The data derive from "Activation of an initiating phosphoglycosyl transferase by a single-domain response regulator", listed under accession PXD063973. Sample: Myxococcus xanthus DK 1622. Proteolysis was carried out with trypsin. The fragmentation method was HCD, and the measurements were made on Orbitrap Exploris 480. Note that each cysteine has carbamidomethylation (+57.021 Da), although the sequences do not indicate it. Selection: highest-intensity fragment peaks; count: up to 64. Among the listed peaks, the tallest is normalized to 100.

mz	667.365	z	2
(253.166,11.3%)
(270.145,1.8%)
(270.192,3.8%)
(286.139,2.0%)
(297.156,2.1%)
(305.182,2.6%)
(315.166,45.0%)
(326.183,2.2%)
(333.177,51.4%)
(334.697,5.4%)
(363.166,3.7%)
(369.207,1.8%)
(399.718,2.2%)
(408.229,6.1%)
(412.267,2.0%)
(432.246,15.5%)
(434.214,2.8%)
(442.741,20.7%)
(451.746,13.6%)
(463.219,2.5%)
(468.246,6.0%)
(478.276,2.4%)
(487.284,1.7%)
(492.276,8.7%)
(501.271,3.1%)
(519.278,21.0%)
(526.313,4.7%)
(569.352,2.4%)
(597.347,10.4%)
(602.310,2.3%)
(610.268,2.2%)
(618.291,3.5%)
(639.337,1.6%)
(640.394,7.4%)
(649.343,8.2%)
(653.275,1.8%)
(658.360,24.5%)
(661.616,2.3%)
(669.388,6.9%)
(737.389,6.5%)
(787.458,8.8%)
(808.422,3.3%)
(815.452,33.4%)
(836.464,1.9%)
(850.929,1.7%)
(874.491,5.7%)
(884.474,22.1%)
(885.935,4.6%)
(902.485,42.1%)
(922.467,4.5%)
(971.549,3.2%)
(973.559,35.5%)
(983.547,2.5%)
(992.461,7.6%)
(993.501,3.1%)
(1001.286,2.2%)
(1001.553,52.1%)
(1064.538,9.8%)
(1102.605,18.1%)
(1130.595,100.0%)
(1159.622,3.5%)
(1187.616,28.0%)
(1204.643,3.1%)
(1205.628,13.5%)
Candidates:
1) LRAANAAFSVEGK (secure)
Modified residues: none | Chemical formula: C58H96N18O18 | Calculated mass: 1332.7150 Da | Matched intensity: 86% | Backbone bonds with an ion: 11 of 12 | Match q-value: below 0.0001 | From protein: Biotin/lipoic acid binding domain protein (MXAN_1110, Q1DDA3) | Residues: 88-100 | Organism: Myxococcus xanthus | Neutral mass: 1332.715 Da | Stretches of unproven order: L1-R2
Assigned peaks: 253.166 -> b2-NH3; 270.192 -> b2; 286.139 -> VEG internal; 315.166 -> y3-H2O; 326.183 -> b7-NH3²⁺; 333.177 -> y3; 334.697 -> b7²⁺; 399.718 -> b8-NH3²⁺; 408.229 -> b8²⁺; 412.267 -> b4; 432.246 -> y4; 442.741 -> b9-H2O²⁺; 451.746 -> b9²⁺; 463.219 -> FSVE internal; 492.276 -> b10-H2O²⁺; 519.278 -> y5; 526.313 -> b5; 569.352 -> a6; 597.347 -> b6; 602.310 -> y12-NH3²⁺; 658.360 -> parent-H2O²⁺; 737.389 -> y7; 787.458 -> a8; 808.422 -> y8; 815.452 -> b8; 874.491 -> a9; 884.474 -> b9-H2O; 902.485 -> b9; 922.467 -> y9; 973.559 -> a10; 983.547 -> b10-H2O; 993.501 -> y10; 1001.553 -> b10; 1064.538 -> y11; 1102.605 -> a11; 1130.595 -> b11; 1159.622 -> a12; 1187.616 -> b12